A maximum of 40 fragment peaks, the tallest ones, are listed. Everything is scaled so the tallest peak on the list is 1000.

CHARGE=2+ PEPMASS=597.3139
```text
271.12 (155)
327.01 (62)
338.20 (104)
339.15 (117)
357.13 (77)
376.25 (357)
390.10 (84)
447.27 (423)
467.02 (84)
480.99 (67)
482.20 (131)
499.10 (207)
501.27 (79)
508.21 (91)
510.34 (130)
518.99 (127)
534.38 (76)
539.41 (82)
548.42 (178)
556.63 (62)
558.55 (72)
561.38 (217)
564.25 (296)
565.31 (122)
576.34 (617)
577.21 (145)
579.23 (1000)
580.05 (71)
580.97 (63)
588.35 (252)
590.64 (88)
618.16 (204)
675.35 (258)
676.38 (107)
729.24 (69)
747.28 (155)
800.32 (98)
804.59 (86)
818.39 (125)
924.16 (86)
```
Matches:
1. SSSQEVEAK[TMT6plex] (prob. 0.99)
Modified residues: a TMT 6/10/11-plex tag on K9
Mass error: -0.5 ppm
Cleavages seen: 7 of 8
Source protein: WD repeat-containing protein 75 (WDR75, Q8IWA0)
Protein's organism: Homo sapiens
Identified fragments:
| m/z | ion |
|---|---|
| 338.20 | y4++ |
| 376.25 | y1 |
| 390.10 | b4 |
| 447.27 | y2 |
| 467.02 | y6++ |
| 510.34 | y7++ |
| 576.34 | y3 |
| 577.21 | y3 13C |
| 588.35 | prec-H2O++ |
| 618.16 | b6 |
| 675.35 | y4 |
| 676.38 | y4 13C |
| 729.24 | b7-H2O |
| 747.28 | b7 |
| 800.32 | b8-H2O |
| 818.39 | b8 |

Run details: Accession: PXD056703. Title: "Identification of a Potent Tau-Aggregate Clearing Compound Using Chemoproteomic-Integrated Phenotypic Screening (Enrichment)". Taxonomy: Homo sapiens. Protease for the digest: trypsin. The instrument in this experiment was Orbitrap Fusion Lumos; ions were fragmented by CID. Fragment m/z values are accurate only to about 0.5.